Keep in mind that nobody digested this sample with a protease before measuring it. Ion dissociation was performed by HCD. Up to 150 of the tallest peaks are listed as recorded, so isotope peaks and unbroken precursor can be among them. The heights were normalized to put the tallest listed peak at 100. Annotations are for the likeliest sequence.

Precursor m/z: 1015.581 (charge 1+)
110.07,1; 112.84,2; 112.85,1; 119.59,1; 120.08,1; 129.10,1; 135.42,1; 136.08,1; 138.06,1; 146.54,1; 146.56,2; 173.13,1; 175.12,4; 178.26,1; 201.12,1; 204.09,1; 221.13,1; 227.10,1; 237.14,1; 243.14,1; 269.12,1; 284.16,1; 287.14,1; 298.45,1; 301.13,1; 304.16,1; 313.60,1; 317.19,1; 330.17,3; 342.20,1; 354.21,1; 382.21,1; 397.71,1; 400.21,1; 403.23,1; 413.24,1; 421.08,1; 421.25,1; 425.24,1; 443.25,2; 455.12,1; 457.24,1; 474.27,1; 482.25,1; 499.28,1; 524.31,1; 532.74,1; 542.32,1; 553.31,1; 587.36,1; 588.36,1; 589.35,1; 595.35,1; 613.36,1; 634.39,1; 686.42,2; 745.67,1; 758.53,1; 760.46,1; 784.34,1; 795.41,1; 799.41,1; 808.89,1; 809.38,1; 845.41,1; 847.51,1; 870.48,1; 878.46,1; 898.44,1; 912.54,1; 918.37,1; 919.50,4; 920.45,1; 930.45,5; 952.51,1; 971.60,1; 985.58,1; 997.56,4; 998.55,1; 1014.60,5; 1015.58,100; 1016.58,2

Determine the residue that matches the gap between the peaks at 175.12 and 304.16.
Spacing 129.04 -> glutamate (E), residue mass 129.04.

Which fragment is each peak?
175.12 y1
304.16 y2
403.23 y3
474.27 y4
686.42 y6
201.12 b2
330.17 b3
443.25 b4
542.32 b5
613.36 b6
457.24 y4-NH3
425.24 b4-H2O
524.31 b5-H2O
595.35 b6-H2O
173.13 a2
997.56 precursor-H2O
998.55 precursor-NH3
1015.58 precursor
342.20 int. ELV
1016.58 precursor isotope

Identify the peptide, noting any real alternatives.
SIELVAVER, probability 99%

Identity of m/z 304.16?
The annotation at m/z 304.16 is y2, which stands for the last 2 residues (ER), charge 1+.

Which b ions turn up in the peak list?
b2, b3, b4, b5 and b6.

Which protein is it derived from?
Transmembrane protein 131 (TMEM131, Q92545), residues 590 to 598.

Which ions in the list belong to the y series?
y1, y2, y3, y4 and y6.